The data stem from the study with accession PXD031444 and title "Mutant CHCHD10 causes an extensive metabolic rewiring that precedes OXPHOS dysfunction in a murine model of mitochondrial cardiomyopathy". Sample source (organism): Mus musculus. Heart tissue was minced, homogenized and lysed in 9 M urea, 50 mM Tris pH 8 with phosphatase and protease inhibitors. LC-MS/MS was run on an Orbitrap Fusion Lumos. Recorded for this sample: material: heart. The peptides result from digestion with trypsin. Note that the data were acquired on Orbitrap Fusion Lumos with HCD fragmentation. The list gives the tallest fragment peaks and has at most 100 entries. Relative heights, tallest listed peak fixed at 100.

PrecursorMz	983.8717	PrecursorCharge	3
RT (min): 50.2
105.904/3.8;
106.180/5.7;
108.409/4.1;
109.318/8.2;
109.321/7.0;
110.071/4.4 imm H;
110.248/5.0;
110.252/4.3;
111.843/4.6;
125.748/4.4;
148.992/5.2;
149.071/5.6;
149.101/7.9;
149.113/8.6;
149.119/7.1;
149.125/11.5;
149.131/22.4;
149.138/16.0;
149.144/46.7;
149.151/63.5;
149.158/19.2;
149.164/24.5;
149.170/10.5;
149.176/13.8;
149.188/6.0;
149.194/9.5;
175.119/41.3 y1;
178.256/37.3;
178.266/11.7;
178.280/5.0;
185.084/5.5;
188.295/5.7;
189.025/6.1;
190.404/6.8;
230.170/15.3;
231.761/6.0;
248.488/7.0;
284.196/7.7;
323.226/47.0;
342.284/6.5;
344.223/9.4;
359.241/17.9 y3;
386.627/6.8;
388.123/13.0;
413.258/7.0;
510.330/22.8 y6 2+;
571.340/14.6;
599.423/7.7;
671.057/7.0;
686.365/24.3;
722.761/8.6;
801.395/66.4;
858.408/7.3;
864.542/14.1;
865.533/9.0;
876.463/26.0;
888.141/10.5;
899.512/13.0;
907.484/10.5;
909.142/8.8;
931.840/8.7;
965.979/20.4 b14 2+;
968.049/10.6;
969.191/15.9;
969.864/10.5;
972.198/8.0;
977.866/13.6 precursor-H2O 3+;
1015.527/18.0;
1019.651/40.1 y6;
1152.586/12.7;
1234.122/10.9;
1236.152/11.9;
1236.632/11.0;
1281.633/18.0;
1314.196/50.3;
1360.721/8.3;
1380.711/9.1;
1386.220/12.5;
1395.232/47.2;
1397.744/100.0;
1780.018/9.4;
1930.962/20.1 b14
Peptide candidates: {"[+304.2071]-LGLMRDDTLHETEDVK[+304.2071]EAIR": "60%"}
Neutral mass: 2948.593 Da